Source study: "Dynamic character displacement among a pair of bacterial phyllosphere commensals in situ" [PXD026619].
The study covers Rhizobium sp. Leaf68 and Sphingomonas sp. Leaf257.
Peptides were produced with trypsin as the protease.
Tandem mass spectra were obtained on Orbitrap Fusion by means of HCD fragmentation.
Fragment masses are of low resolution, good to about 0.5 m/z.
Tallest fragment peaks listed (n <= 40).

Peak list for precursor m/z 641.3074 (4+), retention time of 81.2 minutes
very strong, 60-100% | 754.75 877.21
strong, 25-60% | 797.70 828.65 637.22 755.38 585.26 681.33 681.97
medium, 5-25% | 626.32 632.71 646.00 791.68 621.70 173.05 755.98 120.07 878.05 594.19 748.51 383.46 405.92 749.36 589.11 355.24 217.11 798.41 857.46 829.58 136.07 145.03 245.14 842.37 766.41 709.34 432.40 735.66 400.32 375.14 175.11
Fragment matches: 175.11 (y1 +R) | 857.46 (y6) | 589.11 (y8 2+ +YR) | 646.00 (y9 2+ +N) | 828.65 (y12 2+ +FFA) | 877.21 (y13 2+ +P) | 585.26 (y13 3+) | 735.66 (y17 3+) | 797.70 (y19 3+ +EG) | 173.05 (b1 +[Carbamyl]-E) | 709.34 (b6) | 355.24 (b6 2+) | 405.92 (b7 2+ +T) | 766.41 (b13-H2O 2+) | 145.03 (a1) | 681.33 (y10 2+ or a6) | 754.75 (y11 2+ or y18 3+) | 120.07 (imm F) | 136.07 (imm Y)
Sequence: [Carbamyl]-EEGGRHTPFFANYRPQFYFR
Certainty: good, 85%
Precursor error: +0.6 ppm | Explained intensity: 58% | Bonds covered: 9 of 19 | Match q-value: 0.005 | Neutral mass: 2561.200 Da